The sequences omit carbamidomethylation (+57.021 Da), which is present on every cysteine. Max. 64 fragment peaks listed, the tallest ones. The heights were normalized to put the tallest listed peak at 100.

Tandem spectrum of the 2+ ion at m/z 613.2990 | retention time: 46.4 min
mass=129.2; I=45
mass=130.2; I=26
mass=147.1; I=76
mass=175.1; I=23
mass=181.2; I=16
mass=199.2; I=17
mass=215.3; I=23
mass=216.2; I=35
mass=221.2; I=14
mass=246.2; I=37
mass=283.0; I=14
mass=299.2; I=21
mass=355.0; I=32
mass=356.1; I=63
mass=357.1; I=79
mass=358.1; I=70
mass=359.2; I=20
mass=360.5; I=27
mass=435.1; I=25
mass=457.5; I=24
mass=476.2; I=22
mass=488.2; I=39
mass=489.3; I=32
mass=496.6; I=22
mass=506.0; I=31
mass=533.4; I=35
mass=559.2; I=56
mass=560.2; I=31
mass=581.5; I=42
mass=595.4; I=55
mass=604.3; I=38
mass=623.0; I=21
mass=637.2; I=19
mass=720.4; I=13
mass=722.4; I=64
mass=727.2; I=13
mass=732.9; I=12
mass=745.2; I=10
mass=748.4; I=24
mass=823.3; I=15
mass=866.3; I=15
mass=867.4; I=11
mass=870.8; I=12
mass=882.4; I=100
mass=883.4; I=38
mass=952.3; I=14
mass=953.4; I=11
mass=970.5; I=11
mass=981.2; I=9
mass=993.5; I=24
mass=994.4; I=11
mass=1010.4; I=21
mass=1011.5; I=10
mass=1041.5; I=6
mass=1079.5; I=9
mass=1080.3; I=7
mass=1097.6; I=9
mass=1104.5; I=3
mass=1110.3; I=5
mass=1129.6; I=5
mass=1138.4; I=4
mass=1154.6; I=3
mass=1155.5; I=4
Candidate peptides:
  AGSQCYAELVK | 99%
Modified residues: only the fixed ones
Theoretical neutral mass: 1224.5809 Da
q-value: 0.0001
Species: Danio rerio
Residues the ladder does not order: E8-L9
Assignments: 147.1 = y1 | 246.2 = y2 | 488.2 = y4 | 559.2 = y5 | 722.4 = y6 | 882.4 = y7 | 1010.4 = y8 | 506.0 = y8²⁺ | 1097.6 = y9 | 1154.6 = y10 | 216.2 = b3 | 1079.5 = b10 | 993.5 = y8-NH3 | 720.4 = b7-H2O | 476.2 = a5 | 129.2 = b2 or y1-H2O | 604.3 = precursor-H2O²⁺ | 883.4 = y7 M+1 | 994.4 = y8-NH3 M+1 | 1011.5 = y8 M+1 | 1080.3 = b10 M+1

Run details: Species: Danio rerio. The sample: material: extracellular vesicles. Proteolytic enzyme: trypsin. These are HCD spectra acquired on LTQ Orbitrap. Expect fragment mass errors of up to 0.5 m/z.